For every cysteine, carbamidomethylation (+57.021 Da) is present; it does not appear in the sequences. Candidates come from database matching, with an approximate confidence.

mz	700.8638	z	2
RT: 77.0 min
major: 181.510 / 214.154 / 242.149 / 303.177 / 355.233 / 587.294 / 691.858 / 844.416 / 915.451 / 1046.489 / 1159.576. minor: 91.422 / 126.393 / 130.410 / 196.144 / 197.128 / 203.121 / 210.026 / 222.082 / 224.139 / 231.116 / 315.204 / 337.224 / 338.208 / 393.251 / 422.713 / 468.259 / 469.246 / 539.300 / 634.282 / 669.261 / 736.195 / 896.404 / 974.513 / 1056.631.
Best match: QLLMAPLSEDQR
Conf.: 0.99
Competing matches: nothing close
Modified residues: none
Chemical formula: C59H101N17O20S
Calculated monoisotopic mass: 1399.7129 Da
Error: +0.1 ppm
Explained intensity: 72%
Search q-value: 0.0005
Protein's organism: Homo sapiens
Observed mass: 1399.713 Da
Cleavage: one end was not made by the enzyme
Residues the ladder does not order: Q1-L2, P6-L7, S8-D10, Q11-R12
Peak labels:
844.416 → y7
1159.576 → y10
1046.489 → y9
915.451 → y8
242.149 → b2
355.233 → b3
303.177 → y2
691.858 → precursor-H2O++
214.154 → a2
338.208 → b3-NH3
469.246 → b4-NH3
539.300 → b5-H2O
337.224 → b3-H2O
224.139 → b2-H2O
422.713 → y7++
468.259 → b4-H2O
634.282 → y5

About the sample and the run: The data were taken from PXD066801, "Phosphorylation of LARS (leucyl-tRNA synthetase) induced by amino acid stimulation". This one is from Homo sapiens. Sample details: strain: HEK293T; material: cells; genotype: overexpression of FLAG-tagged LARS; extract: anti-FLAG affinity purification, in-gel digest of LARS band. Digestion enzyme: trypsin. MS instrument: Orbitrap Eclipse.